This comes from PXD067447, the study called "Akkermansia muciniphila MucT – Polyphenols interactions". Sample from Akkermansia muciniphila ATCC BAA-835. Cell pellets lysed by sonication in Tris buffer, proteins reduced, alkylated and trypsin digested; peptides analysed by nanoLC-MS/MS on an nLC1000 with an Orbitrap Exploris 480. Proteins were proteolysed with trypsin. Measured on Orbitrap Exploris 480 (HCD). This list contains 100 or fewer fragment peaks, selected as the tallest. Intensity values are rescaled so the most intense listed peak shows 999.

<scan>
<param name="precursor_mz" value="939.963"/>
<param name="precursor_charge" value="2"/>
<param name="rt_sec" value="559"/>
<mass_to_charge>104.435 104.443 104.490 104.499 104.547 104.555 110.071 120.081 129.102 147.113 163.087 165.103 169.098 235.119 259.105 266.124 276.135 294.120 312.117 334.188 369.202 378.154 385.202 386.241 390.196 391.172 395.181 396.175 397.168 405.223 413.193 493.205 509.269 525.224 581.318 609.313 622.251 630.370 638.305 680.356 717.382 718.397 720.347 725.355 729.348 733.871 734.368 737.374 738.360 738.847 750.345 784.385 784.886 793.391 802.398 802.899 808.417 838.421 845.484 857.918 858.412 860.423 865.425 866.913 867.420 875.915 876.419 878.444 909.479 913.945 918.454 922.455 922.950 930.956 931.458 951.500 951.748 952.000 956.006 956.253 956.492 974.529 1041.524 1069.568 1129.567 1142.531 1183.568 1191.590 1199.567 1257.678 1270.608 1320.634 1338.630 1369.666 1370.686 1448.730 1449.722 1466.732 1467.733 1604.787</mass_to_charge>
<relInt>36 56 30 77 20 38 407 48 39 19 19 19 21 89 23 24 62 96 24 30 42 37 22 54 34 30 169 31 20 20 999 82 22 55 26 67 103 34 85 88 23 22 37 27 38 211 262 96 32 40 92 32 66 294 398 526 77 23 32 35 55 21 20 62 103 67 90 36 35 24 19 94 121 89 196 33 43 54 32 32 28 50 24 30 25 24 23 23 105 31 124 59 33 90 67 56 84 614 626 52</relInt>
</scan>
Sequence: FQHPVAGTYKKECNEK (very strong)
Cleavages seen: 14 of 15
Protein: GGGtGRT protein (Amuc_1903, B2UNK1)
Residues: 234-249
Neutral mass: 1877.911 Da
Residues the ladder does not order: F1-Q2
Peak labels: 147.11 -> y1 | 390.20 -> y3 | 493.21 -> y4 | 622.25 -> y5 | 750.35 -> y6 | 878.44 -> y7 | 1041.52 -> y8 | 1142.53 -> y9 | 1199.57 -> y10 | 1270.61 -> y11 | 1369.67 -> y12 | 1466.73 -> y13 | 733.87 -> y13 2+ | 276.14 -> b2 | 413.19 -> b3 | 609.31 -> b5 | 680.36 -> b6 | 737.37 -> b7 | 838.42 -> b8 | 1129.57 -> b10 | 1257.68 -> b11 | 802.40 -> b14 2+ | 866.91 -> b15 2+ | 129.10 -> y1-H2O | 860.42 -> y7-H2O | 1448.73 -> y13-H2O | 1449.72 -> y13-NH3 | 725.36 -> y13-NH3 2+ | 259.11 -> b2-NH3 | 395.18 -> b3-H2O | 720.35 -> b7-NH3 | 793.39 -> b14-H2O 2+ | 857.92 -> b15-H2O 2+ | 858.41 -> b15-NH3 2+ | 385.20 -> a3 | 581.32 -> a5 | 930.96 -> precursor-H2O 2+ | 931.46 -> precursor-NH3 2+ | 235.12 -> HP internal | 266.12 -> QH internal | 334.19 -> HPV internal | 386.24 -> KKE internal | 405.22 -> HPVA internal | 110.07 -> Imm-H | 120.08 -> Imm-F | 734.37 -> y13 2+ iso1 | 802.90 -> b14 2+ iso1 | 867.42 -> b15 2+ iso1 | 1467.73 -> y13 iso1